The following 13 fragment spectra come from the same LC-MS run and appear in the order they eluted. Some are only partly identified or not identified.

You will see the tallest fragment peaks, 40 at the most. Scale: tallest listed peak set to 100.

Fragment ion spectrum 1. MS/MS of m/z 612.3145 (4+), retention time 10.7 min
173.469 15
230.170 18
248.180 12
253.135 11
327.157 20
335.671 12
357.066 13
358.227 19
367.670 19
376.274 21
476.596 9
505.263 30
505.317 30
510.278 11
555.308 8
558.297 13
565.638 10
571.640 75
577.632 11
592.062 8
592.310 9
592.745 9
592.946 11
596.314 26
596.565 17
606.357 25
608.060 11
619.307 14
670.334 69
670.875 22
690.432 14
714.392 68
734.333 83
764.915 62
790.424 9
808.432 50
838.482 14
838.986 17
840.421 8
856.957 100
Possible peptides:
* (+229.16)-GAM(+15.99)NDPSTSEYE(+57.02)K(+229.16)EK(+229.16)	moderate, 65%
* (+229.16)-GAM(+15.99)NDPSTSE(+57.02)YEK(+229.16)EK(+229.16)	very low, 5%
* something unlisted	very low, 30%
The peaks do not settle the modification site.
Fragment ions, assuming the first: 376.274 is y1+ +K(+229.16); 505.317 is y2+ +E; 606.357 is y5++ +YE(+57.02)K(+229.16); 670.875 is y6++ +E; 714.392 is y7++ +S; 476.596 is y7+++; 764.915 is y8++ +T; 510.278 is y8+++; 808.432 is y9++ +S; 856.957 is y10++ +P; 571.640 is y10+++; 358.227 is b2+ +(+229.16)-GA; 505.263 is b3+ +M(+15.99); 619.307 is b4+ +N; 734.333 is b5+ +D; 555.308 is b4-CH4SO+; 670.334 is b5-CH4SO+; 596.314 is p-CH4SO++++; 608.060 is p-NH3++++; 230.170 is tag ion; 596.565 is p-CH4SO++++ isotope

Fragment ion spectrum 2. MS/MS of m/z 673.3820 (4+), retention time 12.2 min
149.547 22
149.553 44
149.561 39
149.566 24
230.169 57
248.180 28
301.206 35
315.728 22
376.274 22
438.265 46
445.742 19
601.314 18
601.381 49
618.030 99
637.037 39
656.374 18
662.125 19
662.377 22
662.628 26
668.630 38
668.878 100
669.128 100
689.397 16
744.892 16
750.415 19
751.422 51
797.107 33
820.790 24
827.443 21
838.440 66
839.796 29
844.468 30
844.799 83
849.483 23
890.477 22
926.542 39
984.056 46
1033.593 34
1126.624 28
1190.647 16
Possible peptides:
* (+229.16)-AHWVDGQATHRPEELK(+229.16)K(+229.16) at M+1	high, 90%
Fragment ions: 376.274 is y1+ +K(+229.16); 601.381 is y6++; 926.542 is y12++; 618.030 is y12+++; 984.056 is y13++ +D; 656.374 is y13+++; 1033.593 is y14++ +V; 689.397 is y14+++; 1126.624 is y15++ +W; 751.422 is y15+++; 797.107 is y16+++ +H; 301.206 is b1+ +(+229.16)-A; 438.265 is b2+ +H; 838.440 is b5+ +WVD; 744.892 is b11++; 668.630 is p-H2O++++; 668.878 is p-NH3++++; 230.169 is tag ion; 669.128 is p-NH3++++ isotope

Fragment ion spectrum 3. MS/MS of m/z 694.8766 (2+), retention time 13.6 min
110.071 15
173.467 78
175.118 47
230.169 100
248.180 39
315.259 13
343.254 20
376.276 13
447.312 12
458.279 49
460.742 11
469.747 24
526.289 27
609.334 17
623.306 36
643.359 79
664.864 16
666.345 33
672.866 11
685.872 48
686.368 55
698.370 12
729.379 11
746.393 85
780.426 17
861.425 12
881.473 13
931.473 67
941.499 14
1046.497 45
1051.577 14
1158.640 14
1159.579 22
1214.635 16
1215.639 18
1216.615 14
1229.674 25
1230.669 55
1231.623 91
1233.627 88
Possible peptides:
* (+229.16)-LN(+0.98)ANHTGLYR	very high, 98%
Fragment ions: 175.118 is y1+ +R; 609.334 is y5+; 746.393 is y6+ +H; 931.473 is y8+ +AN; 1046.497 is y9+ +N(+0.98); 343.254 is b1+ +(+229.16)-L; 458.279 is b2+ +N(+0.98); 643.359 is b4+ +AN; 780.426 is b5+ +H; 881.473 is b6+ +T; 469.747 is b7++ +G; 1051.577 is b8+ +L; 526.289 is b8++; 1214.635 is b9+ +Y; 460.742 is b7-H2O++; 315.259 is a1+; 685.872 is p-H2O++; 686.368 is p-NH3++; 110.071 is immonium H; 230.169 is tag ion; 1215.639 is b9+ isotope

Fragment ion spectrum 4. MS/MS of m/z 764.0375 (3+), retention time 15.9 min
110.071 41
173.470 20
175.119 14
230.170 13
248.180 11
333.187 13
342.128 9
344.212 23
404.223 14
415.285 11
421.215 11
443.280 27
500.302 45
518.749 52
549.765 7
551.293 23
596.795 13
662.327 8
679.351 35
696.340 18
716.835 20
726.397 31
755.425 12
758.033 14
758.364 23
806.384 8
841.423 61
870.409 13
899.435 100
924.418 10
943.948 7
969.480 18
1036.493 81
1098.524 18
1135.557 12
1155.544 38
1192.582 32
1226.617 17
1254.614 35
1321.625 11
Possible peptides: no reliable match

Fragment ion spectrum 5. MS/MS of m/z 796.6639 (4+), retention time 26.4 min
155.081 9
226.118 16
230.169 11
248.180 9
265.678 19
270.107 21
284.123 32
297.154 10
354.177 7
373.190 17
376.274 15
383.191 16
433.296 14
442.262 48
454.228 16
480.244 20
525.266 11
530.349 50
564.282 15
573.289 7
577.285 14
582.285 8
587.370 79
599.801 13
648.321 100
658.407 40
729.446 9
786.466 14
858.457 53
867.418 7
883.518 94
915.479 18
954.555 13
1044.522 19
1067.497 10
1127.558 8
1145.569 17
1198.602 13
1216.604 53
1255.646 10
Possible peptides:
* (+229.16)-DTMAPIGETAP(+15.99)ADVAAGLGDEAPGAAGPGK(+229.16) at M+2	high, 90%
Fragment ions: 376.274 is y1+ +K(+229.16); 433.296 is y2+ +G; 530.349 is y3+ +P; 265.678 is y3++; 587.370 is y4+ +G; 658.407 is y5+ +A; 729.446 is y6+ +A; 786.466 is y7+ +G; 883.518 is y8+ +P; 442.262 is y8++; 954.555 is y9+ +A; 1255.646 is y12+ +GDE; 577.285 is b3+ +(+229.16)-DTM; 648.321 is b4+ +A; 858.457 is b6+ +PI; 915.479 is b7+ +G; 1044.522 is b8+ +E; 1145.569 is b9+ +T; 1216.604 is b10+ +A; 1127.558 is b9-H2O+; 1198.602 is b10-H2O+; 155.081 is int PG; 226.118 is int APG; 297.154 is int APGA; 354.177 is int PGAAG; 230.169 is tag ion

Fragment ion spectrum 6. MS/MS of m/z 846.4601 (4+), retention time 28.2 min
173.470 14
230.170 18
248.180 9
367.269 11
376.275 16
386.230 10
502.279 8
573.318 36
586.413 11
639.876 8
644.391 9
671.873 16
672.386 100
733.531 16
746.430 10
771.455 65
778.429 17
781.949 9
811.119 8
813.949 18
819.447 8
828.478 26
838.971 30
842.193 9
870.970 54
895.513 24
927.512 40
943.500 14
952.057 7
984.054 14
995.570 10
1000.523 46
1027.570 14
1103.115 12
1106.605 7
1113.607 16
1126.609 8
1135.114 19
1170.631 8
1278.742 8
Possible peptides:
* (+229.16)-GQSAVVGN(+0.98)GLGGTSLINANVFM(+15.99)EADK(+229.16)K(+229.16) at M+1	high, 90%
Fragment ions: 376.275 is y1+ +K(+229.16); 733.531 is y2+ +K(+229.16); 367.269 is y2++; 671.873 is y7++; 778.429 is y9++ +NV; 813.949 is y10++ +A; 870.970 is y11++ +N; 927.512 is y12++ +I; 984.054 is y13++ +L; 1027.570 is y14++ +S; 1106.605 is y16++ +GT; 1135.114 is y17++ +G; 502.279 is b3+ +(+229.16)-GQS; 573.318 is b4+ +A; 672.386 is b5+ +V; 771.455 is b6+ +V; 828.478 is b7+ +G; 943.500 is b8+ +N(+0.98); 1000.523 is b9+ +G; 1113.607 is b10+ +L; 1170.631 is b11+ +G; 1278.742 is y7-CH4SO+; 639.876 is y7-CH4SO++; 746.430 is y9-CH4SO++; 781.949 is y10-CH4SO++; 838.971 is y11-CH4SO++; 895.513 is y12-CH4SO++; 952.057 is y13-CH4SO++; 995.570 is y14-CH4SO++; 1103.115 is y17-CH4SO++; 1126.609 is y17-NH3++; 644.391 is a5+; 230.170 is tag ion

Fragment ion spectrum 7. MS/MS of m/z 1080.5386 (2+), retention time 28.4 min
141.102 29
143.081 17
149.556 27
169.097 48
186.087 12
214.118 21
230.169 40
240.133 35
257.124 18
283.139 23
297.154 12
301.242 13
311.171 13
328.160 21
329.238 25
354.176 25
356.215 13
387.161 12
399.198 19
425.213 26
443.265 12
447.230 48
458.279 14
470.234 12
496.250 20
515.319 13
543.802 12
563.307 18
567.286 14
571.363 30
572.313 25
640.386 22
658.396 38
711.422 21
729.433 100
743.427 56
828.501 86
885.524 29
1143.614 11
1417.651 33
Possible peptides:
* (+229.16)-VWLDPNEVSEISN(+0.98)ANSR	moderate, 70%
* something unlisted	very low, 30%
Fragment ions: 447.230 is y4+; 1417.651 is y13+; 329.238 is b1+ +(+229.16)-V; 515.319 is b2+ +W; 743.427 is b4+ +LD; 301.242 is a1+; 230.169 is tag ion

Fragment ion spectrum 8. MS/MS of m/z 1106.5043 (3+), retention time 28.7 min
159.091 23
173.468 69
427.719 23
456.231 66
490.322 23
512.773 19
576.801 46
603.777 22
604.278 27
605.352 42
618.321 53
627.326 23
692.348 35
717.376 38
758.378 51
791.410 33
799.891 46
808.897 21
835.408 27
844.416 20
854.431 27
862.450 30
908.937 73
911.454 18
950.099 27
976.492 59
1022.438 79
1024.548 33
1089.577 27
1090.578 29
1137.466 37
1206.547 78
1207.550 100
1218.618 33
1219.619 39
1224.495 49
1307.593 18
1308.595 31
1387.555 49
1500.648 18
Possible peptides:
* (+229.16)-TAWEHGIQTFDTAEIYSN(+0.98)GAC(+57.02)EIEMGR at M+1	high, 90%
Fragment ions: 1022.438 is y9+; 1137.466 is y10+ +N(+0.98); 1224.495 is y11+ +S; 1387.555 is y12+ +Y; 1500.648 is y13+ +I; 717.376 is b4+; 854.431 is b5+ +H; 427.719 is b5++; 911.454 is b6+ +G; 456.231 is b6++; 1024.548 is b7+ +I; 512.773 is b7++; 576.801 is b8++ +Q; 627.326 is b9++ +T; 758.378 is b11++ +FD; 808.897 is b12++ +T; 844.416 is b13++ +A; 908.937 is b14++ +E; 618.321 is b9-H2O++; 692.348 is b10-NH3++; 799.891 is b12-H2O++; 835.408 is b13-H2O++; 159.091 is immonium W

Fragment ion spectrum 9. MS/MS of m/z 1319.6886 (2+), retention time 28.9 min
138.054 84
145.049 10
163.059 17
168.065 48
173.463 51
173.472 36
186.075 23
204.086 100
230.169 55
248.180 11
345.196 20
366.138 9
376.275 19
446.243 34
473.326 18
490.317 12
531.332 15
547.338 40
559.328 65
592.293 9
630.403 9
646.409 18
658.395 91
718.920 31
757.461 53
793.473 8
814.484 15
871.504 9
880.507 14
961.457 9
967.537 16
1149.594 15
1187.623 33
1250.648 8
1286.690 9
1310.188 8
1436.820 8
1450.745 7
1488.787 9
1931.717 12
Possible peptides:
* (+229.16)-DTIVVGGYDTTVGYSSFVGNK(+229.16) at M+1	very high, 99%
Fragment ions: 376.275 is y1+ +K(+229.16); 490.317 is y2+ +N; 547.338 is y3+ +G; 646.409 is y4+ +V; 793.473 is y5+ +F; 880.507 is y6+ +S; 967.537 is y7+ +S; 1187.623 is y9+ +GY; 1286.690 is y10+ +V; 1488.787 is y12+ +TT; 345.196 is b1+ +(+229.16)-D; 446.243 is b2+ +T; 559.328 is b3+ +I; 658.395 is b4+ +V; 757.461 is b5+ +V; 814.484 is b6+ +G; 871.504 is b7+ +G; 1149.594 is b9+ +YD; 1250.648 is b10+ +T; 1450.745 is b12+ +TV; 531.332 is a3+; 630.403 is a4+; 1310.188 is p-H2O++; 230.169 is tag ion

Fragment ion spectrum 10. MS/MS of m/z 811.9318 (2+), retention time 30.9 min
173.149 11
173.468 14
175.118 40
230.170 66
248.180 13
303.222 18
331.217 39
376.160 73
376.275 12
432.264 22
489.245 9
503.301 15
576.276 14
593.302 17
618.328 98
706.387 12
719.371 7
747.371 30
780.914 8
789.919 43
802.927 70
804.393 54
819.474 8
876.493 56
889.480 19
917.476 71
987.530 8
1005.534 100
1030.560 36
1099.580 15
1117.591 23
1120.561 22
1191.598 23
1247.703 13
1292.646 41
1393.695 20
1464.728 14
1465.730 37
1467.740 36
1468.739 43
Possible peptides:
* (+229.16)-TTADEGLLSLW(+31.99)R	high, 90%
Fragment ions: 175.118 is y1+ +R; 593.302 is y4+ +SLW(+31.99); 706.387 is y5+ +L; 819.474 is y6+ +L; 876.493 is y7+ +G; 1005.534 is y8+ +E; 1120.561 is y9+ +D; 1191.598 is y10+ +A; 1292.646 is y11+ +T; 331.217 is b1+ +(+229.16)-T; 432.264 is b2+ +T; 503.301 is b3+ +A; 618.328 is b4+ +D; 747.371 is b5+ +E; 804.393 is b6+ +G; 917.476 is b7+ +L; 1030.560 is b8+ +L; 1117.591 is b9+ +S; 376.160 is y2-NH3+; 489.245 is y3-NH3+; 576.276 is y4-NH3+; 987.530 is y8-H2O+; 1099.580 is b9-H2O+; 303.222 is a1+; 719.371 is a5+; 889.480 is a7+; 802.927 is p-H2O++; 230.170 is tag ion

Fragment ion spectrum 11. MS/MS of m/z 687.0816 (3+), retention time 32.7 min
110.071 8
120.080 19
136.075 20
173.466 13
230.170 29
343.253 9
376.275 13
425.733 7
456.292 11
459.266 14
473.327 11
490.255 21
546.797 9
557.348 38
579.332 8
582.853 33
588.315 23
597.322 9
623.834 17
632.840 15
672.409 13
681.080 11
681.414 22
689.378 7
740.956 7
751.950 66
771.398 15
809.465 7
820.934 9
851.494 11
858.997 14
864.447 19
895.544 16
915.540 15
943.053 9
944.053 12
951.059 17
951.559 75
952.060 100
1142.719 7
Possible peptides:
* (+229.16)-LVDLK(+229.16)DTIASFK(+229.16) with a sodium ion in place of a proton (+21.982 Da) (unlocalised)	high, 90%
Fragment ions: 376.275 is y1+ +K(+229.16); 681.414 is y4+ +ASF; 895.544 is y6+ +TI; 751.950 is y9++ +LK(+229.16)D(+21.98); 809.465 is y10++ +D; 858.997 is y11++ +V; 343.253 is b1+ +(+229.16)-L; 557.348 is b3+ +VD; 582.853 is b6++ +LK(+229.16)D(+21.98); 681.080 is p-H2O+++; 120.080 is immonium F; 230.170 is tag ion

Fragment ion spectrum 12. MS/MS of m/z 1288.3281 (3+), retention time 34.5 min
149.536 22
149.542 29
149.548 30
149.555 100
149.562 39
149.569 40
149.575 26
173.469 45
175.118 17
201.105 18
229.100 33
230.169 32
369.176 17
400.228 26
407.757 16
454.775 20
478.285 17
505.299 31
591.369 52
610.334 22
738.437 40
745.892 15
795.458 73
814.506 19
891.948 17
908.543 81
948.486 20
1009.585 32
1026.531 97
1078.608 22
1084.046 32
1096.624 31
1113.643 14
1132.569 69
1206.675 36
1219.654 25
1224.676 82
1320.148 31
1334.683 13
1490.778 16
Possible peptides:
* (+229.16)-TFIFGITSQPMFPN(+0.98)GVIYEGVDEFEGK(+229.16)PQR	high, 90%
Fragment ions: 175.118 is y1+ +R; 400.228 is y3+ +PQ; 814.506 is y5+ +GK(+229.16); 407.757 is y5++; 1219.654 is y8+ +EFE; 610.334 is y8++; 1334.683 is y9+ +D; 1490.778 is y11+ +GV; 745.892 is y11++; 891.948 is y13++ +YE; 948.486 is y14++ +I; 1026.531 is y16++ +GV; 1084.046 is y17++ +N(+0.98); 1132.569 is y18++ +P; 1320.148 is y21++ +PMF; 478.285 is b2+ +(+229.16)-TF; 591.369 is b3+ +I; 738.437 is b4+ +F; 795.458 is b5+ +G; 908.543 is b6+ +I; 1009.585 is b7+ +T; 1096.624 is b8+ +S; 1224.676 is b9+ +Q; 1078.608 is b8-H2O+; 1206.675 is b9-H2O+; 201.105 is int PM-CO; 229.100 is int PM; 369.176 is int PN(+0.98)GV; 230.169 is tag ion

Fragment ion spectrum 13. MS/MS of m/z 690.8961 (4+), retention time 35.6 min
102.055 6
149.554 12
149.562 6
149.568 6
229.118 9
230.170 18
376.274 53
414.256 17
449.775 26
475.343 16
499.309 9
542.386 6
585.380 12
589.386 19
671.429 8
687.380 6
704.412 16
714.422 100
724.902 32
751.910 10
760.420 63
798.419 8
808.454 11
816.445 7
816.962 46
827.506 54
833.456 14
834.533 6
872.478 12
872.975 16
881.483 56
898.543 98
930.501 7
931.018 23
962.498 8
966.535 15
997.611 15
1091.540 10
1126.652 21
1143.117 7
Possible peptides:
* (+229.16)-LLEEIAVELAK(+229.16)EEEDNVK(+229.16) at M+2	very high, 99%
Fragment ions: 376.274 is y1+ +K(+229.16); 475.343 is y2+ +V; 589.386 is y3+ +N; 704.412 is y4+ +D; 833.456 is y5+ +E; 962.498 is y6+ +E; 1091.540 is y7+ +E; 724.902 is y8++ +K(+229.16); 760.420 is y9++ +A; 816.962 is y10++ +L; 881.483 is y11++ +E; 931.018 is y12++ +V; 966.535 is y13++ +A; 585.380 is b3+ +(+229.16)-LLE; 714.422 is b4+ +E; 827.506 is b5+ +I; 898.543 is b6+ +A; 997.611 is b7+ +V; 1126.652 is b8+ +E; 687.380 is y4-NH3+; 751.910 is y9-NH3++; 808.454 is y10-NH3++; 872.478 is y11-H2O++; 872.975 is y11-NH3++; 1143.117 is y16-H2O++; 229.118 is int VE; 542.386 is int LAK(+229.16); 671.429 is int ELAK(+229.16); 102.055 is immonium E; 230.170 is tag ion

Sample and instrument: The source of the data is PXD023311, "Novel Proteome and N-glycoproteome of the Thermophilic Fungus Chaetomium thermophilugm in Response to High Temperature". Taxon: Thermochaetoides thermophila. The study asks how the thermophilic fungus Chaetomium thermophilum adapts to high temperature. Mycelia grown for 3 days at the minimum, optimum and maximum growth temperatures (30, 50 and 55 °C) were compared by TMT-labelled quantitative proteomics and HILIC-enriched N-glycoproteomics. Conditions of this sample: strain: CGMCC 3.17990; material: mycelium; medium: CCM medium; time: 3 days growth; temperature: 30, 50 and 55 °C mixed in one TMT set; fraction: 7. The proteins were cleaved with trypsin. Spectra from Q Exactive Plus, fragmentation method HCD.